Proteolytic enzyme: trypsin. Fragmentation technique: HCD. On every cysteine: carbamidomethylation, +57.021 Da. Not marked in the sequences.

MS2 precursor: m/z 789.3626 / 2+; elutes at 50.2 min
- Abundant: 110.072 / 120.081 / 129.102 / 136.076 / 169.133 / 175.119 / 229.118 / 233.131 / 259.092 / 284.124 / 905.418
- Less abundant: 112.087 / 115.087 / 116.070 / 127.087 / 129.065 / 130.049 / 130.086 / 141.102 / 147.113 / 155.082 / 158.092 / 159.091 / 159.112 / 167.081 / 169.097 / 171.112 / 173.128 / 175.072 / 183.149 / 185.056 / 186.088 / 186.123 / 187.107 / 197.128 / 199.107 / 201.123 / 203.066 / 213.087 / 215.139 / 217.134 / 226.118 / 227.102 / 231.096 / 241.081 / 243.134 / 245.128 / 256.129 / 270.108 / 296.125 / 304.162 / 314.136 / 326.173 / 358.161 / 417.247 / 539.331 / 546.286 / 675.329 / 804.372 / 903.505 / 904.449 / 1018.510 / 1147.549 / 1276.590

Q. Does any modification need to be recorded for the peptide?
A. Yes, it has deamidation on Q10.

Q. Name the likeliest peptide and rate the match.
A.
- DSVEEITEEQ(deam)LER (confidence 0.99)

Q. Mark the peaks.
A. 112.09 R-NH3 immonium, 158.09 y1-NH3, 175.07 a2, 175.12 y1, 185.06 b2-H2O, 203.07 b2, 284.12 b3-H2O, 304.16 y2, 358.16 int VEE, 417.25 y3, 546.29 y4, 675.33 y5, 804.37 y6, 905.42 y7, 1018.51 y8, 1147.55 y9, 1276.59 y10

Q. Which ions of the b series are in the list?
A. b2.

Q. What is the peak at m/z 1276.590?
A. The ion observed at m/z 1276.590 is y10. It represents the last 10 residues (EEITEEQLER), charge 1+.

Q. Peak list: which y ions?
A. y1, y2, y3, y4, y5, y6, y7, y8, y9 and y10.